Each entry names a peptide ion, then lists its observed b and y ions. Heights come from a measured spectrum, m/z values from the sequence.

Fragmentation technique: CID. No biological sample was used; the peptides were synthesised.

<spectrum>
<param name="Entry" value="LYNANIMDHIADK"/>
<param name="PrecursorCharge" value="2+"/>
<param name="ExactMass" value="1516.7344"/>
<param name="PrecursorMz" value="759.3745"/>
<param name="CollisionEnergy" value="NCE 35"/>
<mz_values>262.1397 277.1547 333.1768 391.1976 446.2609 462.2347 528.7607 564.2793 576.2776 583.3198 593.2897 621.3008 628.8082 686.3217 689.3617 698.3468 702.8325 820.4022 829.3873 935.4291 942.4713 1056.5143 1072.4880 1127.5514 1185.5721 1241.5942 1256.6093 1371.6361 1404.6576</mz_values>
<intensity_values>6 7 15 11 12 9 5 5 9 30 1 81 5 4 20 29 38 5 100 8 40 58 14 31 26 34 18 19 1</intensity_values>
<label>"y2+" "b2+" "y3+" "b3+" "y4+" "b4+" "y9++" "y10++" "b5+" "y5+" "b10++" "y11++" "b11++" "b12++" "b6+" "y6+" "y12++" "b7+" "y7+" "b8+" "y8+" "y9+" "b9+" "y10+" "b10+" "y11+" "b11+" "b12+" "y12+"</label>
</spectrum>

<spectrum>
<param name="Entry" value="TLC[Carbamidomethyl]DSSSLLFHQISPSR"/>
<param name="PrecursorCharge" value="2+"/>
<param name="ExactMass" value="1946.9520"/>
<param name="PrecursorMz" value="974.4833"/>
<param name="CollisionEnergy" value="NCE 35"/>
<mz_values>359.2037 375.1697 446.2358 486.2565 490.1966 542.7985 559.3198 577.2286 599.3406 631.2977 642.8566 664.2607 686.3726 687.3784 695.3270 729.8886 751.2927 787.4021 795.3851 824.4373 843.9114 864.3768 867.4174 887.4274 923.9595 971.5057 977.4608 1084.5898 1124.5293 1197.6738 1261.5881 1284.7059 1371.7379 1389.6467 1458.7699 1502.7308 1573.7969 1589.7628 1686.8156 1733.8275 1773.8477</mz_values>
<intensity_values>25 6 64 7 13 6 46 3 7 3 7 8 5 53 5 51 2 14 1 100 3 8 94 46 11 2 1 69 14 22 55 20 22 29 25 51 11 37 3 7 6</intensity_values>
<label>"y3+" "b3+" "y4+" "y8++" "b4+" "y9++" "y5+" "b5+" "y10++" "b11++" "y11++" "b6+" "y12++" "y6+" "b12++" "y13++" "b7+" "y14++" "b14++" "y7+" "b15++" "b8+" "y15++" "b16++" "y16++" "y8+" "b9+" "y9+" "b10+" "y10+" "b11+" "y11+" "y12+" "b12+" "y13+" "b13+" "y14+" "b14+" "b15+" "y15+" "b16+"</label>
</spectrum>

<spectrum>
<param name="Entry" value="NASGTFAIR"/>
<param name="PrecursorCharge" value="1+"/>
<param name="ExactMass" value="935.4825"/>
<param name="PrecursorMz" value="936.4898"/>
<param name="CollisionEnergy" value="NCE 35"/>
<mz_values>288.2030 330.1408 359.2401 431.1885 506.3085 578.2569 607.3562 649.2940 664.3777 751.4097 762.3781 822.4468</mz_values>
<intensity_values>41 31 31 20 23 43 11 66 36 82 100 90</intensity_values>
<label>"y2+" "b4+" "y3+" "b5+" "y4+" "b6+" "y5+" "b7+" "y6+" "y7+" "b8+" "y8+"</label>
</spectrum>

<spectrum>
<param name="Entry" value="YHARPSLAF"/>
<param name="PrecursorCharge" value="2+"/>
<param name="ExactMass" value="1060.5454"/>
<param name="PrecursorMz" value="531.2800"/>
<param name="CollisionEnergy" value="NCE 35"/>
<mz_values>166.0863 237.1234 301.1295 313.1639 350.2074 356.6799 372.1666 413.2219 437.2395 448.7405 449.7483 690.3933 712.3525 761.4304 825.4366 896.4737 898.4894</mz_values>
<intensity_values>12 8 40 3 1 2 27 21 1 100 40 9 3 60 14 15 1</intensity_values>
<label>"y1+" "y2+" "b2+" "b5++" "y3+" "b6++" "b3+" "b7++" "y4+" "b8++" "y8++" "y6+" "b6+" "y7+" "b7+" "b8+" "y8+"</label>
</spectrum>

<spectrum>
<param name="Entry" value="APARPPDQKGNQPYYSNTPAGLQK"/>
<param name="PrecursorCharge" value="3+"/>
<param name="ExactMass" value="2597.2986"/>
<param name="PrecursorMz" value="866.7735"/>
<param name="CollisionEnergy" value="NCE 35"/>
<mz_values>258.6606 275.1714 353.1876 388.2554 396.2354 445.2769 481.2643 493.2881 509.7751 516.3140 539.7800 566.7965 590.3409 613.3668 621.3117 630.8258 669.8381 679.3522 705.3679 714.4145 733.8674 760.8839 790.8888 819.3995 828.4574 833.4265 842.4155 883.4470 885.9315 915.4894 942.9530 947.4763 961.5214 993.4769 1004.9898 1018.5428 1042.0032 1053.5161 1077.5217 1078.5527 1102.0426 1106.0325 1132.5858 1162.5746 1180.0931 1215.6117 1226.6039 1241.6161 1260.6444 1264.1381 1338.6688 1466.7274 1580.7704 1637.7919</mz_values>
<intensity_values>3 3 1 2 37 9 3 3 3 3 4 9 2 61 4 38 22 9 100 14 5 13 1 6 22 35 34 3 7 52 16 39 21 35 4 6 2 3 14 48 41 19 13 34 4 5 27 12 20 3 94 2 2 5</intensity_values>
<label>"y5++" "y2+" "b7++" "y3+" "b4+" "y4+" "b9++" "b5+" "b10++" "y5+" "y10++" "b11++" "b6+" "y6+" "y11++" "b12++" "y12++" "b13++" "b7+" "y7+" "y13++" "b14++" "y14++" "y15++" "y8+" "b8+" "b15++" "y16++" "b16++" "y9+" "b17++" "y17++" "b9+" "b18++" "y18++" "b10+" "b19++" "y19++" "b20++" "y10+" "y20++" "b21++" "b11+" "b22++" "y21++" "y22++" "b23++" "y11+" "b12+" "y23++" "y12+" "y13+" "y14+" "y15+"</label>
</spectrum>

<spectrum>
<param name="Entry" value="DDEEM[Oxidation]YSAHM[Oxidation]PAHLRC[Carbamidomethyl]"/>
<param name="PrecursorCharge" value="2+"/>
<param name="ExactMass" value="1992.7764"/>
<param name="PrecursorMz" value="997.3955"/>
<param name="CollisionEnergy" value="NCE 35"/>
<mz_values>448.2337 585.2926 753.3824 882.3685 900.4178 908.3749 939.8820 957.3142 1037.4768 1094.3732 1108.5139 1195.5459 1241.4086</mz_values>
<intensity_values>7 7 100 43 21 57 43 64 21 21 7 14 36</intensity_values>
<label>"y3+" "y4+" "y6+" "y14++" "y7+" "b15++" "y15++" "b8+" "y8+" "b9+" "y9+" "y10+" "b10+"</label>
</spectrum>

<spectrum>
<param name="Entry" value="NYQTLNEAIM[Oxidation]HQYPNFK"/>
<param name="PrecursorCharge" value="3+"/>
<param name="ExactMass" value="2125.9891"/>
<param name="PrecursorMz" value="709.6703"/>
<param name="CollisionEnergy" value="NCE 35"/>
<mz_values>278.1135 406.1721 467.2325 505.2769 507.2198 540.7502 620.3038 632.8108 666.3061 668.3402 697.3321 754.3536 810.8956 811.8670 861.4194 863.3893 917.4149 925.4487 934.4265</mz_values>
<intensity_values>9 8 1 3 4 3 3 6 6 1 17 30 22 10 70 9 27 100 2</intensity_values>
<label>"b2+" "b3+" "y7++" "y4+" "b4+" "y8++" "b5+" "y10++" "b11++" "y5+" "y11++" "y12++" "y13++" "b13++" "y14++" "b7+" "b15++" "y15++" "b8+"</label>
</spectrum>

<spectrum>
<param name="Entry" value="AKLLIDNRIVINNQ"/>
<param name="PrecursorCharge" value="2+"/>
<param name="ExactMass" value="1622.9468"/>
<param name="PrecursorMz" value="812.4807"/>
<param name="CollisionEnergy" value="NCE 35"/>
<mz_values>313.2234 384.7343 426.3075 428.7536 488.2463 539.3915 568.8611 587.3148 599.8306 625.4032 654.4185 656.3726 682.4246 700.3988 712.9146 739.4461 768.4614 776.9621 856.4999 924.5625 970.5428 1037.6466 1085.5698 1136.7150 1198.6538 1311.7379 1424.8220</mz_values>
<intensity_values>4 3 9 1 16 10 6 6 3 10 28 3 22 7 4 27 7 4 3 22 46 25 33 100 28 18 13</intensity_values>
<label>"b3+" "b7++" "b4+" "y7++" "y4+" "b5+" "b10++" "y5+" "y10++" "b11++" "b6+" "y11++" "b12++" "y6+" "y12++" "b13++" "b7+" "y13++" "y7+" "b8+" "y8+" "b9+" "y9+" "b10+" "y10+" "y11+" "y12+"</label>
</spectrum>

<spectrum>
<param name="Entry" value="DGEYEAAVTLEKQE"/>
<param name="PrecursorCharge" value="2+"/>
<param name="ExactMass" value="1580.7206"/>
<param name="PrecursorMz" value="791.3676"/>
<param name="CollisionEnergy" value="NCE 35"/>
<mz_values>276.1190 302.0983 404.2140 465.1616 533.2566 594.2042 640.8221 646.3406 653.8117 665.2413 705.3434 717.8410 733.8541 736.2784 747.3883 835.3469 846.4567 917.4938 936.3945 988.5309 1049.4786 1117.5735 1178.5211 1280.6368 1306.6161 1434.6747</mz_values>
<intensity_values>8 3 16 3 17 10 4 18 12 5 1 100 10 19 60 48 17 12 16 11 11 5 29 4 35 5</intensity_values>
<label>"y2+" "b3+" "y3+" "b4+" "y4+" "b5+" "y11++" "y5+" "b12++" "b6+" "y12++" "b13++" "y13++" "b7+" "y6+" "b8+" "y7+" "y8+" "b9+" "y9+" "b10+" "y10+" "b11+" "y11+" "b12+" "b13+"</label>
</spectrum>

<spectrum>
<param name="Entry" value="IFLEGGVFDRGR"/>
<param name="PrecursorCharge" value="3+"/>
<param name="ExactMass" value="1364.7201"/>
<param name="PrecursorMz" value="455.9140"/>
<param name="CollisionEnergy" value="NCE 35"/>
<mz_values>261.1598 374.2438 496.7491 553.2911 626.8253</mz_values>
<intensity_values>12 2 13 100 10</intensity_values>
<label>"b2+" "b3+" "y9++" "y10++" "y11++"</label>
</spectrum>

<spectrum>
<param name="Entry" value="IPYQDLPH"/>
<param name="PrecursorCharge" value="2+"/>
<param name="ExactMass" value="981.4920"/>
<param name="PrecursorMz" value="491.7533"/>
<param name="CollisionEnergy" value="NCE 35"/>
<mz_values>156.0768 211.1441 253.1295 366.2136 374.2074 386.6848 435.2112 481.2405 609.2991 617.2930 730.3770 772.3624 827.4298 869.4152</mz_values>
<intensity_values>4 3 5 4 1 7 100 5 6 9 3 13 2 7</intensity_values>
<label>"y1+" "b2+" "y2+" "y3+" "b3+" "y6++" "y7++" "y4+" "y5+" "b5+" "b6+" "y6+" "b7+" "y7+"</label>
</spectrum>